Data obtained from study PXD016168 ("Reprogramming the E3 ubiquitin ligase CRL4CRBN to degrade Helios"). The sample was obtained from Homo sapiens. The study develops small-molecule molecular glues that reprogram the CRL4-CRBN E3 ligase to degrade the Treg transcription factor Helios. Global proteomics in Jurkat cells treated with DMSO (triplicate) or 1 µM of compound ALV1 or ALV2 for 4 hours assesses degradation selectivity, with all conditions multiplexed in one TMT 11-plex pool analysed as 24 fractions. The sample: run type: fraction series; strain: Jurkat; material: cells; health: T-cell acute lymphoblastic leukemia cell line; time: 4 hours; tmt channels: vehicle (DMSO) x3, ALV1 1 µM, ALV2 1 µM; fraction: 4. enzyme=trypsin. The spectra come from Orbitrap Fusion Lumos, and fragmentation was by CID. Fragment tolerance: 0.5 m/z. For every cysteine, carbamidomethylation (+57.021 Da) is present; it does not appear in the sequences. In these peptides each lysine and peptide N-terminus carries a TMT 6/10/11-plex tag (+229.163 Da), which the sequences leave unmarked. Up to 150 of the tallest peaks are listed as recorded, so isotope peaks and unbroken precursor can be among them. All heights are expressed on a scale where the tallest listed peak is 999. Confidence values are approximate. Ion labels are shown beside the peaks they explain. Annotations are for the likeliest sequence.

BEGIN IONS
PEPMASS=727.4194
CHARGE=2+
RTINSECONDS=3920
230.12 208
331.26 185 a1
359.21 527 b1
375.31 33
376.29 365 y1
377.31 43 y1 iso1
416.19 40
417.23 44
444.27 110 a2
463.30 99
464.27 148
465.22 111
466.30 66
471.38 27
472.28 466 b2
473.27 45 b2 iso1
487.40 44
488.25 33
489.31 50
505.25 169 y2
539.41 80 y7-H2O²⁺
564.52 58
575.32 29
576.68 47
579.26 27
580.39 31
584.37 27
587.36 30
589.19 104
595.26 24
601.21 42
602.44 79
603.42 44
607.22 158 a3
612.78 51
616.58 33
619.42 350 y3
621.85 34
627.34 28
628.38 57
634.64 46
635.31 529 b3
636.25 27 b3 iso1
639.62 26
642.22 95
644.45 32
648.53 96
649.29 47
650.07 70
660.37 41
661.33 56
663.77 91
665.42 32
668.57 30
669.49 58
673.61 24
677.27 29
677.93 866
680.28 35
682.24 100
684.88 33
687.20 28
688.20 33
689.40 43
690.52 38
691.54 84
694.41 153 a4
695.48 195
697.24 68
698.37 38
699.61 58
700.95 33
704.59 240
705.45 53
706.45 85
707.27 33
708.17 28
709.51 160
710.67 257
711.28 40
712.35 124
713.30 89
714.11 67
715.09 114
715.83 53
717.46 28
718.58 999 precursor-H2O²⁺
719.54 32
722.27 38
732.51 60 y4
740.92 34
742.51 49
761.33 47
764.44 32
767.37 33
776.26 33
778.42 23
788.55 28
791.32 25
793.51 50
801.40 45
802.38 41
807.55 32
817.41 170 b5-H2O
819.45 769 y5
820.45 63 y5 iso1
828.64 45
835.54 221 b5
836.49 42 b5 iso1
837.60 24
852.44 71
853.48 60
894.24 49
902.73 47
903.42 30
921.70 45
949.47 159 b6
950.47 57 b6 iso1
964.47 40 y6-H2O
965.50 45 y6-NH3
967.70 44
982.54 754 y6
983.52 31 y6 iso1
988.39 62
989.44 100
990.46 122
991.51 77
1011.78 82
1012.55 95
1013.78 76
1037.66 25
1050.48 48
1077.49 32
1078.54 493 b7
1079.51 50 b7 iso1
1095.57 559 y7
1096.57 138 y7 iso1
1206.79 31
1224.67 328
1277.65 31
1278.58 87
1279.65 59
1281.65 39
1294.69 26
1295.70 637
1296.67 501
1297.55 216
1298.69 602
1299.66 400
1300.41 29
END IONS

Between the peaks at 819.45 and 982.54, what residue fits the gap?
The gap equals 163.09 and corresponds to tyrosine (Y), which has a residue mass of 163.06.

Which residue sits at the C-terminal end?
Lysine, K.

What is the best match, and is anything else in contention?
ELYSLNEK (very high)

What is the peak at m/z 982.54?
Peak at m/z 982.54, assigned y6: the last 6 residues (YSLNEK), charge 1+.

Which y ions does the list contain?
y1, y2, y3, y4, y5, y6 and y7.

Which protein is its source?
Mitochondrial calcium uniporter regulator 1 (MCUR1, Q96AQ8), residues 284 to 291.